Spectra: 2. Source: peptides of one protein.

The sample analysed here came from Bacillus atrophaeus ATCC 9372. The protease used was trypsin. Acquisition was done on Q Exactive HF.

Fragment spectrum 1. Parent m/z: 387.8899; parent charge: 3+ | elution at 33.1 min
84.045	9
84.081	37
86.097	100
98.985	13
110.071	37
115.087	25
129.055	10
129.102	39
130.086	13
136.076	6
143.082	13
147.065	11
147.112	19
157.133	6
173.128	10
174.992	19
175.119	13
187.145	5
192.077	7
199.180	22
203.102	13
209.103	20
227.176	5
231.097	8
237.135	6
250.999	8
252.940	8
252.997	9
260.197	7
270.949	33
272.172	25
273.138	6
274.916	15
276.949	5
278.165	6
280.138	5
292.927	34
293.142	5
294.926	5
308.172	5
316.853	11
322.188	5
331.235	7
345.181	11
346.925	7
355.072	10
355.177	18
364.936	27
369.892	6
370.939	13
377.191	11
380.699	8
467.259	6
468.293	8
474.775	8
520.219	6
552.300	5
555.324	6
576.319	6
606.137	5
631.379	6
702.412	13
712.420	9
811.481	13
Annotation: 84.081 (imm. K-NH3), 86.097 (imm. L/I), 110.071 (imm. H), 115.087 (a2), 129.102 (y1-H2O), 130.086 (y1-NH3), 143.082 (b2), 147.112 (y1), 260.197 (y2), 280.138 (int. AAH), 308.172 (int. AHV), 316.853 (y8³⁺), 322.188 (int. LHA), 331.235 (y3), 468.293 (y4), 474.775 (y8²⁺), 712.420 (y6), 811.481 (y7)
Sequences that fit:
* AAAHVMLHALK, confident

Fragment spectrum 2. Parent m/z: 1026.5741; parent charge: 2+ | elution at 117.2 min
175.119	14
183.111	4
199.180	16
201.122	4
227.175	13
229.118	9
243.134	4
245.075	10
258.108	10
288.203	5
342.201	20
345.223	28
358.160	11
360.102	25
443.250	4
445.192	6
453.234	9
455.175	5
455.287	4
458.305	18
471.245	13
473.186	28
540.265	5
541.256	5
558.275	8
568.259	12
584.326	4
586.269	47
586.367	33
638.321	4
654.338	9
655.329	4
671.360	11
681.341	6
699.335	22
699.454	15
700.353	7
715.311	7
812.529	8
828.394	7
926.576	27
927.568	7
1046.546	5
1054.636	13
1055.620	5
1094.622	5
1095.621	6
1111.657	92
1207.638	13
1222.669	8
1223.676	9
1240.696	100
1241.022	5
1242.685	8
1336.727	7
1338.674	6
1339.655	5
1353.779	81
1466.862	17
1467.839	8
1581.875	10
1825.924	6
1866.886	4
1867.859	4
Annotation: 175.119 (y1), 199.180 (a2), 201.122 (int. LD-CO), 227.175 (b2), 229.118 (int. LD), 243.134 (int. IE), 245.075 (int. DE), 288.203 (y2), 342.201 (b3), 345.223 (y3), 358.160 (int. LDE), 360.102 (int. DED), 443.250 (a4), 453.234 (b4-H2O), 458.305 (y4), 471.245 (b4), 473.186 (int. LDED), 558.275 (a5), 568.259 (b5-H2O), 586.269 (b5), 586.367 (y5), 681.341 (b6-H2O), 699.454 (y6), 812.529 (y7), 926.576 (y8), 1054.636 (y9), 1094.622 (y10-NH3), 1095.621 (y10-NH3 13C), 1111.657 (y10), 1223.676 (y11-NH3), 1240.696 (y11), 1353.779 (y12), 1466.862 (y13), 1581.875 (y14)
Sequences that fit:
* LLDEDIIEGQNLIQLGIR, confident

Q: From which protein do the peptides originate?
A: Formimidoylglutamase (BATR1942_17730, A0ABM5M2T2).

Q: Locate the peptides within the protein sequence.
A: LLDEDIIEGQNLIQLGIR (172-189), AAAHVMLHALK (301-311).

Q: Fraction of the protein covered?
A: 29 of 324 residues; coverage 9%.